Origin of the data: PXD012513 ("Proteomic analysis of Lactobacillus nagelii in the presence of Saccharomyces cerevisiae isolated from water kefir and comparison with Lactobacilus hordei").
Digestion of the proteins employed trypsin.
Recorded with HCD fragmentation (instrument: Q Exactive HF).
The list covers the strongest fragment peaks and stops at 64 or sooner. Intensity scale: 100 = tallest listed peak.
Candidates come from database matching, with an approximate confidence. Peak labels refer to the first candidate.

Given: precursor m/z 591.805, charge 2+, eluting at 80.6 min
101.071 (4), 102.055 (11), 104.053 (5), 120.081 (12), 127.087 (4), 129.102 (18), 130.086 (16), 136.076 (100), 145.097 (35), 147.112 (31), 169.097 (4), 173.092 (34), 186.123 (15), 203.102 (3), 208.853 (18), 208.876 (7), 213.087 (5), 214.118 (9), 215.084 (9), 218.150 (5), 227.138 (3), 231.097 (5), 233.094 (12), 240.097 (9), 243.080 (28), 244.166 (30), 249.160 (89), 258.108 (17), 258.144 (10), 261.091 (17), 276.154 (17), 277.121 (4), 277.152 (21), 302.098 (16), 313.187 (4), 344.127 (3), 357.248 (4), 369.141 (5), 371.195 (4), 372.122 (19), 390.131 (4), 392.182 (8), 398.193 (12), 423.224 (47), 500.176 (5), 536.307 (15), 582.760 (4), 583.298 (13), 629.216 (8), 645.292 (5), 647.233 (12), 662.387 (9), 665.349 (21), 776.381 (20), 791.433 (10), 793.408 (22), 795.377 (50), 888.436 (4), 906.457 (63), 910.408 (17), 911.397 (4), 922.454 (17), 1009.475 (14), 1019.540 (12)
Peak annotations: 102.055 -> imm(E) | 120.081 -> imm(F) | 129.102 -> y(1)-18 | 130.086 -> y(1)-17 | 136.076 -> imm(Y) | 147.112 -> y(1) | 227.138 -> y(2)-17 | 244.166 -> y(2) | 249.160 -> a(2) | 277.152 -> b(2) | 302.098 -> int. DEG | 357.248 -> y(3) | 392.182 -> b(3) | 583.298 -> parent-17(2+) | 662.387 -> y(6) | 791.433 -> y(7) | 888.436 -> y(8)-18 | 906.457 -> y(8) | 1019.540 -> y(9)
Call: YLDEGFTLPK - 99%
Modified residues: none
Molecular formula: C56H83N11O17
Monoisotopic mass: 1181.5968 Da
Bond coverage: 7 of 9
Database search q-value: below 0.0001
Source protein: MerR family transcriptional regulator (BSQ49_11675, A0A3Q8CAK5)
Residues: 72-81
Organism: Liquorilactobacillus hordei
Precursor neutral mass: 1181.595 Da